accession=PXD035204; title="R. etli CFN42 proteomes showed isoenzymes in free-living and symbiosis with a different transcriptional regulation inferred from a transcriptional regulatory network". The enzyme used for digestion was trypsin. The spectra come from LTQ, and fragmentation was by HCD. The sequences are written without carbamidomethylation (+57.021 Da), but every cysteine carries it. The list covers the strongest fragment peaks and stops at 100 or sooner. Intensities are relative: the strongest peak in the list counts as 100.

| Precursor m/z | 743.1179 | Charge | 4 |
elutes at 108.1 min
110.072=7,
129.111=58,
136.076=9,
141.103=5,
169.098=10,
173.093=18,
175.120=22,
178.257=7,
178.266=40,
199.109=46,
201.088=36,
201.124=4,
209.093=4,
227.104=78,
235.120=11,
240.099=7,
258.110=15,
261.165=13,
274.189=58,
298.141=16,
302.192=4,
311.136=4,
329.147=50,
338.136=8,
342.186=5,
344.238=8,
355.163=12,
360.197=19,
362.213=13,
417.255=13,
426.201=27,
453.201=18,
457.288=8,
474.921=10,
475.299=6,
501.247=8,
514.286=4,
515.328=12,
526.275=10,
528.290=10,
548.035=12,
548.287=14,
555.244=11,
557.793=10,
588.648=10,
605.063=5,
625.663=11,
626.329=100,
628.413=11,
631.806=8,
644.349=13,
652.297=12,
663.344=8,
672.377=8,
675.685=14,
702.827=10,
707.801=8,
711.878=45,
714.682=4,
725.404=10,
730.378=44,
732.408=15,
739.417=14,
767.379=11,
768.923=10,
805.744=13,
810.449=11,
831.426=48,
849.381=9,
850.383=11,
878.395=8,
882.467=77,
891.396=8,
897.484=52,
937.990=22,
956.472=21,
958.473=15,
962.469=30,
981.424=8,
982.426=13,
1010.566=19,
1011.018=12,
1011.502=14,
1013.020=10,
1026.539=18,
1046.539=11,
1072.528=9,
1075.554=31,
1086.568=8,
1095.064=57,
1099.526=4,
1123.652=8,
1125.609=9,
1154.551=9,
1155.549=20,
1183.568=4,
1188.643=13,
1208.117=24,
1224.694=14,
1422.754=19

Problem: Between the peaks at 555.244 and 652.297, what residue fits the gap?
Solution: Observed 97.053, residue mass 97.053, matched to proline (P).

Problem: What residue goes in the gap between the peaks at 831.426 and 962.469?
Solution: The step is 131.043; methionine (M) has residue mass 131.040 and matches it.

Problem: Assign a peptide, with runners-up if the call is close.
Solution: AEQPEPEPAEQPMLPHLIMPAHHDVR (almost certain, 99%)

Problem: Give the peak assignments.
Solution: 110.072 = imm. H, 141.103 = int(PA-CO), 169.098 = int(PA), 173.093 = a2, 175.120 = y1, 199.109 = int(PE-CO), 201.088 = b2, 209.093 = int(PE-H2O), 227.104 = int(PE), 235.120 = int(PH), 240.099 = int(EQ-H2O), 258.110 = int(EQ), 274.189 = y2, 298.141 = int(EPA), 311.136 = b3-H2O, 329.147 = b3, 342.186 = int(PML), 355.163 = int(EQP), 426.201 = b4, 453.201 = int(PEPE), 474.921 = y12 3+, 526.275 = y4, 555.244 = b5, 588.648 = y15 3+, 652.297 = b6, 711.878 = y12 2+, 730.378 = y19 3+, 805.744 = y21 3+, 831.426 = y7, 878.395 = b8, 882.467 = y15 2+, 937.990 = y16-NH3 2+, 962.469 = y8, 1011.018 = y17 2+, 1046.539 = y18 2+, 1075.554 = y9, 1095.064 = y19 2+, 1188.643 = y10, 1208.117 = y21 2+, 1422.754 = y12

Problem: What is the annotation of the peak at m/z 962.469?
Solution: The peak at m/z 962.469 is y8: the last 8 residues (MPAHHDVR), charge 1+.

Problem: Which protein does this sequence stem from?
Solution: Hypothetical conserved protein (RHE_PF00246, Q2JZ50), residues 237 to 262.

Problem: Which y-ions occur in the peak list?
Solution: y1, y2, y4, y7, y8, y9, y10, y12, y15, y17, y18, y19 and y21.

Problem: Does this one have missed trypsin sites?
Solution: No.